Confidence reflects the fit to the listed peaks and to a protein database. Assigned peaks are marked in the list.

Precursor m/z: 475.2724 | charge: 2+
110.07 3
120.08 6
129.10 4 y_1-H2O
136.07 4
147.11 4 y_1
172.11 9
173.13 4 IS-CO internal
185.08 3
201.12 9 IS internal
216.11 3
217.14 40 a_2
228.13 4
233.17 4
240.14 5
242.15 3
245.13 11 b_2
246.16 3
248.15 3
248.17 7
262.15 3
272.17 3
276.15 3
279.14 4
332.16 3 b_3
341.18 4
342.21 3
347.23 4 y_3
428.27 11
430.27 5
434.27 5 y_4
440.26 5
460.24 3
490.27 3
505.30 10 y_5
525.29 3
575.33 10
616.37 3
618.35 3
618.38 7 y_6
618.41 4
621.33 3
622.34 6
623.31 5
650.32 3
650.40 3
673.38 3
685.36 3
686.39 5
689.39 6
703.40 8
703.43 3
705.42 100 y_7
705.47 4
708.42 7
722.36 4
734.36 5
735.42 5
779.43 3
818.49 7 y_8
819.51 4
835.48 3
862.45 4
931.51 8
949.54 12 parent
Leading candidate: MISLASVTK
Est. probability: 0.99
Modifications: none; Elemental formula: C41H76N10O13S; Matched intensity: 50%; Bonds covered: 7 of 8; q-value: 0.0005; Neutral mass: 948.530 Da; Order taken from the database: V7-T8

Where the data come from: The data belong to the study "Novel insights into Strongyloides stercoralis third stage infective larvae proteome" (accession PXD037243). The sample was prepared from Strongyloides stercoralis. Recorded for this sample: material: infective third-stage larvae (iL3); time: 3 days agar plate culture; extract: RapiGest SF in TEAB lysate, tryptic digest. Proteins were digested with trypsin. Instrument used: TripleTOF 5600.